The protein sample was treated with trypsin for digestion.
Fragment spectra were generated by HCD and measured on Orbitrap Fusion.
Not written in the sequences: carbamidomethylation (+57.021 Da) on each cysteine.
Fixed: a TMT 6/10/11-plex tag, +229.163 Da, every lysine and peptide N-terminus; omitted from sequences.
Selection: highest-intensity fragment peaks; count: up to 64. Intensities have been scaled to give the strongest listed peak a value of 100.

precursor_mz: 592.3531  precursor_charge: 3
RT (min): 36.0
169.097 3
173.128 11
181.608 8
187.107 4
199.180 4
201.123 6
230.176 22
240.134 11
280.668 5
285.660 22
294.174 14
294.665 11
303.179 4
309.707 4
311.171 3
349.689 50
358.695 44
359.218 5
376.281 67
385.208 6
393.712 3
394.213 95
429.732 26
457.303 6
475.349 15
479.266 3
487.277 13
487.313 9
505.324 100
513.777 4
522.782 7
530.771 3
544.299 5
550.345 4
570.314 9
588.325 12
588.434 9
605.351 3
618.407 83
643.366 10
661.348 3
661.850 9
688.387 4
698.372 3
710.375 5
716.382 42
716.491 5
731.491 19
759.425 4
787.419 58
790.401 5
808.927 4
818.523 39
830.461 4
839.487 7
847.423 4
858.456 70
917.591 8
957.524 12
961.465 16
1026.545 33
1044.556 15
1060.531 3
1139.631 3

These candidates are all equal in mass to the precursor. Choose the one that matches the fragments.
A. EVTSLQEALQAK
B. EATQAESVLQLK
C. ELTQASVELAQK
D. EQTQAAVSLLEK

EQTQAAVSLLEK (D). Ion matches (b and y): 2 for A, 2 for B, 2 for C and 15 for D.

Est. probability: 0.99
Ions assigned: y1 = 376.281 | y2 = 505.324 | y3 = 618.407 | y3++ = 309.707 | y4 = 731.491 | y5 = 818.523 | y6 = 917.591 | b1 = 359.218 | b2 = 487.277 | b3 = 588.325 | b4 = 716.382 | b5 = 787.419 | b6 = 858.456 | b7 = 957.524 | b8 = 1044.556 | y2-H2O = 487.313 | b3-H2O = 570.314 | b4-H2O = 698.372 | b8-H2O = 1026.545 | b9-H2O = 1139.631 | a4 = 688.387 | a5 = 759.425 | a6 = 830.461 | internal VS-H2O = 169.097 | internal SL-CO = 173.128 | internal VS = 187.107 | internal SL = 201.123
Further peaks fit a co-eluting peptide: NLMSDGNVQIVK (3+), giving b2 = 457.303 | y2 = 475.349 | y3 = 588.434 | y4 = 716.491 | b5 = 790.401 | b6 = 847.423 | b7 = 961.465 | b8 = 1060.531